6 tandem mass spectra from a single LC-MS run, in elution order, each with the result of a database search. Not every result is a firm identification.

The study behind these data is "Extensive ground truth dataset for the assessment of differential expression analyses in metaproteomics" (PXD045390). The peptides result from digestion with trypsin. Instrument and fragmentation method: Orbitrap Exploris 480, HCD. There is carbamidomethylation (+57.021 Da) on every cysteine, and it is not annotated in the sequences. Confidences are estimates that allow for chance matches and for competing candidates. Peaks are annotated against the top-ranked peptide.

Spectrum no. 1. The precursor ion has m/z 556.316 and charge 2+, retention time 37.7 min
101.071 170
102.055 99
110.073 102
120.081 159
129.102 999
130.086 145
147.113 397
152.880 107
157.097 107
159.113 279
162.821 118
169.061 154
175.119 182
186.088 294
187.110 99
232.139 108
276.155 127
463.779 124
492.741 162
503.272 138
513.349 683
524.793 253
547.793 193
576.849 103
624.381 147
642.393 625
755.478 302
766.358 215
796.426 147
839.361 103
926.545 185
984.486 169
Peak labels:
147.113  y1 +K
513.349  y4 +PLR
642.393  y5 +E
755.478  y6 +I
926.545  y8 +GN
463.779  y8²⁺
186.088  b2 +AN
129.102  y1-H2O
130.086  y1-NH3
624.381  y5-H2O
169.061  b2-NH3
102.055  immonium E
Best hit: ANGNIEPLRK
Match probability: 0.95
Calculated monoisotopic mass: 1110.6146 Da
Intensity explained: 58%
Bonds covered: 5 of 9
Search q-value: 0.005

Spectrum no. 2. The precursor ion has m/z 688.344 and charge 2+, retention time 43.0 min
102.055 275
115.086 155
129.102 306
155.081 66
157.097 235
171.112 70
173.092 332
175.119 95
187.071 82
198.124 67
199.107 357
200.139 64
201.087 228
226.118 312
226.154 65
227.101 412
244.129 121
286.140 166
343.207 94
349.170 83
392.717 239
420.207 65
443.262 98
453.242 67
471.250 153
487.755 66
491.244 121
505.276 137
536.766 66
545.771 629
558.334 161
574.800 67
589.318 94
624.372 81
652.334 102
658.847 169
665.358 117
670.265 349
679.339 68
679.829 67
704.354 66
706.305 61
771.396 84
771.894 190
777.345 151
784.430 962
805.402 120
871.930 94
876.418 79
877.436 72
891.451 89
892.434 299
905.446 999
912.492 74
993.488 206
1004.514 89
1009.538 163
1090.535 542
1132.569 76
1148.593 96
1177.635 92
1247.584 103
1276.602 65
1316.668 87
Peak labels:
349.170  y3 +SDK
420.207  y4 +A
491.244  y5 +A
704.354  y7 +NV
805.402  y8 +T
892.434  y9 +S
993.488  y10 +T
1090.535  y11 +P
545.771  y11²⁺
1276.602  y13 +GE
157.097  b2 +VG
286.140  b3 +E
244.129  y2-H2O
536.766  y11-H2O²⁺
129.102  a2
679.829  prec-NH3²⁺
102.055  immonium E
Best hit: VGEPTSTNVAASDK
Match probability: 0.90
Calculated monoisotopic mass: 1374.6627 Da
Intensity explained: 30%
Bonds covered: 10 of 13
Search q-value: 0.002
Taxon: Rhizobium johnstonii
Probable co-eluting peptide: AEPEPPKAEAAPKEEPAPQPESKPAR, charge 4, m/z 688.60; its peaks: y1 175.119, b2 201.087, y3 343.207, y5 558.334, y7 784.430, y8 912.492, y9 1009.538, y11 1177.635

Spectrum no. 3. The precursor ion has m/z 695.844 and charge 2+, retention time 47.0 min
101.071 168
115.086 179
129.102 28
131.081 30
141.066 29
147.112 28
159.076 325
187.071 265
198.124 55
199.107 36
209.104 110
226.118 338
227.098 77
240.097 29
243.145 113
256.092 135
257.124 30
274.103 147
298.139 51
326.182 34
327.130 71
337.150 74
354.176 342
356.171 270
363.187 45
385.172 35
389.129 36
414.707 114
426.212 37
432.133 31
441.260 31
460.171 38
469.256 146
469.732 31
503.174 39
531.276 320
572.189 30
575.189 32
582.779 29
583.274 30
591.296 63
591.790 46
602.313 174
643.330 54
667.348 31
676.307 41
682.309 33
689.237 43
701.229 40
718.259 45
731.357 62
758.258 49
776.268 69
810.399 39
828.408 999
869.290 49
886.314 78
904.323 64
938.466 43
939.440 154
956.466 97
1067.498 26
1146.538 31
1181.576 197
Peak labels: none made
Best hit: no reliable match

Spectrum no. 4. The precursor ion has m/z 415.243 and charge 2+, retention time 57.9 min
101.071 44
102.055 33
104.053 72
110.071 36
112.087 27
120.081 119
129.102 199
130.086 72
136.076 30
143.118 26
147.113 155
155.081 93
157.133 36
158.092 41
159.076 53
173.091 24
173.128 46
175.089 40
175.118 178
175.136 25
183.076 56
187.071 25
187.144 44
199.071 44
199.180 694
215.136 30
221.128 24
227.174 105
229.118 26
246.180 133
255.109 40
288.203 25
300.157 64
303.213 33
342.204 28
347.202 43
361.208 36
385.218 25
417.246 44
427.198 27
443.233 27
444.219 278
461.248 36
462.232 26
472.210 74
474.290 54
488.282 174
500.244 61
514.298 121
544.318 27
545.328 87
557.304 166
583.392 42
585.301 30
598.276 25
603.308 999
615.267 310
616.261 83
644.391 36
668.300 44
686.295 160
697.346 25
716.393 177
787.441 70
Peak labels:
175.118  y1 +R
417.246  y3 +IE
488.282  y4 +A
603.308  y5 +D
716.393  y6 +I
227.174  b2 +LI
342.204  b3 +D
158.092  y1-NH3
585.301  y5-H2O
199.180  a2
159.076  DA-CO internal
187.071  DA internal
229.118  ID internal
300.157  IDA internal
102.055  immonium E
112.087  immonium R-NH3
Best hit: LIDAIER
Match probability: 0.60
Other contenders: ILDALER (confidence 0.10); LLGEELR (confidence 0.05)

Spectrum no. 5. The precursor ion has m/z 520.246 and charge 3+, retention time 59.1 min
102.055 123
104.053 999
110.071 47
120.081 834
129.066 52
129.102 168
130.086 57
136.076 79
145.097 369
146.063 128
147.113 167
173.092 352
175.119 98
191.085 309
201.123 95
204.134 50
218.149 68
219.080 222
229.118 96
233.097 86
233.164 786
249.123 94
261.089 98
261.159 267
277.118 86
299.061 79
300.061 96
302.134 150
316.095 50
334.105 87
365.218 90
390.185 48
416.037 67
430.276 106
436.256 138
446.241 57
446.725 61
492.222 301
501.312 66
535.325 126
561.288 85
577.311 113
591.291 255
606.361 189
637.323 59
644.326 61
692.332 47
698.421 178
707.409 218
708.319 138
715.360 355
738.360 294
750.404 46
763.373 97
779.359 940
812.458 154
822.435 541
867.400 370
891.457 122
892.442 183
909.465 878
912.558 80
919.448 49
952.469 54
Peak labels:
147.113  y1 +K
261.159  y2 +N
692.332  y6
763.373  y7 +A
891.457  y8 +K
446.241  y8²⁺
867.400  b7
129.102  y1-H2O
130.086  y1-NH3
261.089  b2-H2O
102.055  immonium E
104.053  immonium M
136.076  immonium Y
Best hit: YDEIM[+15.9949]KAACTVNK
Match probability: 0.50
Probable co-eluting peptide: MSDTAVAFAK, charge 2, m/z 520.76; its peaks: y2 218.149, b2 219.080, b3 334.105, y3 365.218, y4 436.256, y5 535.325, y6 606.361, y7 707.409, y8 822.435, y9 909.465

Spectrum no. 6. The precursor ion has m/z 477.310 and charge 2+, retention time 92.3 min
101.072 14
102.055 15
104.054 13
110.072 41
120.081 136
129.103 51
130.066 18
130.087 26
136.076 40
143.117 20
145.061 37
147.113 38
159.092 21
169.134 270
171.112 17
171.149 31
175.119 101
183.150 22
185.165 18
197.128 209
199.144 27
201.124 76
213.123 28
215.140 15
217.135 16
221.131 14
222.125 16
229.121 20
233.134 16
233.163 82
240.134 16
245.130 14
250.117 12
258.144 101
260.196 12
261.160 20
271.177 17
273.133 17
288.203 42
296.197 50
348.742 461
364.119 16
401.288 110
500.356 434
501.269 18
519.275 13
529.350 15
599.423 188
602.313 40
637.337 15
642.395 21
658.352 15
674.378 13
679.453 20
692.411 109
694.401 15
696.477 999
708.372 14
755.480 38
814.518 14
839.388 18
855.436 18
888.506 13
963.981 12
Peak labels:
175.119  y1 +R
288.203  y2 +L
401.288  y3 +I
500.356  y4 +V
599.423  y5 +V
696.477  y6 +P
348.742  y6²⁺
145.061  b2 +SG
258.144  b3 +L
271.177  y2-NH3
679.453  y6-NH3
240.134  b3-H2O
143.117  GL-CO internal
169.134  PV-CO internal
171.112  GL internal
171.149  VV-CO internal
197.128  PV internal
199.144  VV internal
296.197  PVV internal
Best hit: SGLPVVILR
Match probability: 0.99
Calculated monoisotopic mass: 952.6070 Da
Intensity explained: 72%
Bonds covered: 7 of 8
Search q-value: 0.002